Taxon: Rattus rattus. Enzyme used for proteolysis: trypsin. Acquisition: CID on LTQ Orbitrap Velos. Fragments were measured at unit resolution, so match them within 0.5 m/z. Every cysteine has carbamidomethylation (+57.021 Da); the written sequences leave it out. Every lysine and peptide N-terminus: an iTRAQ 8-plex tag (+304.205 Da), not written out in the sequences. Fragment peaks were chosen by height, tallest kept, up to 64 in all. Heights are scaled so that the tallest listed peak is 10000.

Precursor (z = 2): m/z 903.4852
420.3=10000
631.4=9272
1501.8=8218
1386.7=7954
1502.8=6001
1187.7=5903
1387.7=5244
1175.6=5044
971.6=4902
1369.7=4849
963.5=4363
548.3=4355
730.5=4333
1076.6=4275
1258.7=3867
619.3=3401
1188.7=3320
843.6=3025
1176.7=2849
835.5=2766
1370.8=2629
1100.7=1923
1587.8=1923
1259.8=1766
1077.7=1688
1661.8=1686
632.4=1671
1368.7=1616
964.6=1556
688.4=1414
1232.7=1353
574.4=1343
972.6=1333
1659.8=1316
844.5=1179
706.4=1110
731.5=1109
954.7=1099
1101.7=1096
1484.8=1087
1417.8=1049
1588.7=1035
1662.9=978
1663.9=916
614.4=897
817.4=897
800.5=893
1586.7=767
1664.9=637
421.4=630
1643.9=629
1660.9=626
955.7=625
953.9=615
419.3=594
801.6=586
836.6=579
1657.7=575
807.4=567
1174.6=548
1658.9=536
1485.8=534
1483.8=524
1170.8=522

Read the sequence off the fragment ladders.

The uncharged mass of the precursor at m/z 903.4852 (2+) is 1804.956 Da.

y ions read from the C-terminal end; the starting point is water plus a proton (19.018):
y? 574.4: +555.4 = a gap of unknown composition
y? 631.4: +57.0 = G
y? 730.5: +99.1 = V
y? 843.6: +113.1 = L/I
y? 971.6: +128.0 = Q
y? 1100.7: +129.1 = E
y? 1187.7: +87.0 = S
y? 1258.7: +71.0 = A
y? 1386.7: +128.0 = Q
From the end of the y ladder to the whole peptide (MH+): 419.3 = D with the terminal +304.21

Here is the b series, read from the N-terminus and starting from a proton (1.007):
b1 420.3: +419.3 = D with the terminal +304.21
b2 548.3: +128.0 = Q
b3 619.3: +71.0 = A
b4 706.4: +87.1 = S
b5 835.5: +129.1 = E
b6 963.5: +128.0 = Q
b7 1076.6: +113.1 = L/I
b8 1175.6: +99.0 = V
b9 1232.7: +57.1 = G
b11 1417.8: +185.1 = tentatively A + N, or G + Q, order unknown
Subtracting water and the last b ion from MH+: 370.2 = a gap of unknown composition

That gives DQASEQLVG<185.1><370.2>; these steps do not settle the rest. L stands for leucine or isoleucine, which have the same mass.

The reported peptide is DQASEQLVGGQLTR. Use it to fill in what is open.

185.1 = GQ (calculated 185.080)
370.2 = LTR (calculated 370.233)
Its calculated mass is 1804.959 Da, and the precursor gives 1804.956.

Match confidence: 99%
Fragment annotation: 420.3 (b1); 631.4 (y6); 1386.7 (y13); 1187.7 (y11); 1387.7 (y13+i); 1175.6 (b8); 971.6 (y9); 1369.7 (y13-NH3); 963.5 (b6); 548.3 (b2); 730.5 (y7); 1076.6 (b7); 1258.7 (y12); 619.3 (b3); 1188.7 (y11+i); 843.6 (y8); 1176.7 (b8+i); 835.5 (b5); 1370.8 (y13-NH3+i); 1100.7 (y10); 1259.8 (y12+i); 1077.7 (b7+i); 632.4 (y6+i); 1368.7 (y13-H2O); 964.6 (b6+i); 688.4 (b4-H2O); 1232.7 (b9); 574.4 (y5); 972.6 (y9+i); 844.5 (y8+i); 706.4 (b4); 731.5 (y7+i); 954.7 (y9-NH3); 1101.7 (y10+i); 1417.8 (b11); 614.4 (y6-NH3); 817.4 (b5-H2O); 421.4 (b1+i); 955.7 (y9-NH3+i); 836.6 (b5+i); 807.4 (a5); 1170.8 (y11-NH3)